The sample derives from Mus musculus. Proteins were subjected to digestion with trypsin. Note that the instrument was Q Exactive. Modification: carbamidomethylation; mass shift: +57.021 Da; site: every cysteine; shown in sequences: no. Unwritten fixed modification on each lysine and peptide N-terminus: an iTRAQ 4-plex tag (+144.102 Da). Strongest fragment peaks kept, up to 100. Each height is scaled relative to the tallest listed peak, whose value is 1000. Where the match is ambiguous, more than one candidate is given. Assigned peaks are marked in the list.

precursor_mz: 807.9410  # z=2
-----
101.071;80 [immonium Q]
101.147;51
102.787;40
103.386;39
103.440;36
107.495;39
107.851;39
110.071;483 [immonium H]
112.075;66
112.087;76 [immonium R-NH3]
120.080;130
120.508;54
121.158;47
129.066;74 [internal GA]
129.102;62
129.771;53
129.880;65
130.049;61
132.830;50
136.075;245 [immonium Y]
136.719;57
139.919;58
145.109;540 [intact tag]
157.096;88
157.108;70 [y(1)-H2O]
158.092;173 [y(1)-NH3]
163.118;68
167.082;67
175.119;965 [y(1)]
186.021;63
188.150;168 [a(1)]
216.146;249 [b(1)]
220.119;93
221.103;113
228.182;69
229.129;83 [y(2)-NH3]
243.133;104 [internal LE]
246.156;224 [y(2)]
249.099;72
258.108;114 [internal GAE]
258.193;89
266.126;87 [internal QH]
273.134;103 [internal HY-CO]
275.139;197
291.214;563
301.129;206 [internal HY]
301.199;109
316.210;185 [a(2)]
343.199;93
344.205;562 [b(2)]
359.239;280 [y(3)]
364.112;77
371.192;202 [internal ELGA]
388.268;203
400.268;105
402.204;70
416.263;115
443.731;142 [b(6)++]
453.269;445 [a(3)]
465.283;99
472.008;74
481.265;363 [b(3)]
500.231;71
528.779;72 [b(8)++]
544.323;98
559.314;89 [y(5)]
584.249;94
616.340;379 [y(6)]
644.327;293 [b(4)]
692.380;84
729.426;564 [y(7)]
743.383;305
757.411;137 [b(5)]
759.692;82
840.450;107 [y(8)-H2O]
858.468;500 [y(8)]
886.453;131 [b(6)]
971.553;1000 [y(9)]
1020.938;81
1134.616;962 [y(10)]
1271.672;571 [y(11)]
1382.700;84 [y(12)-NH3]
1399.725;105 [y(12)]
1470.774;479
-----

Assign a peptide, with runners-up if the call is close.
AQHYLELGAEIAR
Confidence in the match: 0.99

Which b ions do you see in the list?
b1, b2, b3, b4, b5, b6 and b8.

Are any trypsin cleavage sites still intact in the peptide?
The peptide contains none.

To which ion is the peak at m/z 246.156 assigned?
m/z 246.156, ion y(2), the last 2 residues (AR), charge 1+.

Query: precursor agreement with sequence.
The mass error is +1.7 ppm, as the calculated m/z is 807.9396.